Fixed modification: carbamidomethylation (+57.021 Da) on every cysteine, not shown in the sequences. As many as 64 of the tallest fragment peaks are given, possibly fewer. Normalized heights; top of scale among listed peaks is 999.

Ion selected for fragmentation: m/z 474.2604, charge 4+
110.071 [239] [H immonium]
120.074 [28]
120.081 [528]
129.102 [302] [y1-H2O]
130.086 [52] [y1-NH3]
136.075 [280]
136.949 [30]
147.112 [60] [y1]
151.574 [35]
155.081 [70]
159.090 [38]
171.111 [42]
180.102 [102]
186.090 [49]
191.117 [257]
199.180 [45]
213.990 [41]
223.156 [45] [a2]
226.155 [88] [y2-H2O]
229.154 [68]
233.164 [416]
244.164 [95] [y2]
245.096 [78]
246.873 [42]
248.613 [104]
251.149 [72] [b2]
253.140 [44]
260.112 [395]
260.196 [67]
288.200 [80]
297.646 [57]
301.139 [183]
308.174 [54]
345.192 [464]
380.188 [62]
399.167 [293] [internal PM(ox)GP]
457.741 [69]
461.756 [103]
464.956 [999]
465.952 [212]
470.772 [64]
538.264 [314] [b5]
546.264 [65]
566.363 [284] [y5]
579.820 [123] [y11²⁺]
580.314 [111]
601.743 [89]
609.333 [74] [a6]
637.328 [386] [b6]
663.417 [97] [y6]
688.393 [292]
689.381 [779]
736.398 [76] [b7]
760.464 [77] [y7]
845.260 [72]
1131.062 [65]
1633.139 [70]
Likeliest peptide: HISAEVVPM(ox)GPPPPPKPK, 99%
Molecular formula: C87H140N22O23S
Error: -3.0 ppm
Protein match: GON-4-like protein (GON4L, Q3T8J9)
Residues: 438-455
Species: Homo sapiens
Neutral mass: 1893.012 Da

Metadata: Organism(s): Homo sapiens. Proteolysis: trypsin. Peptide fragmentation: HCD.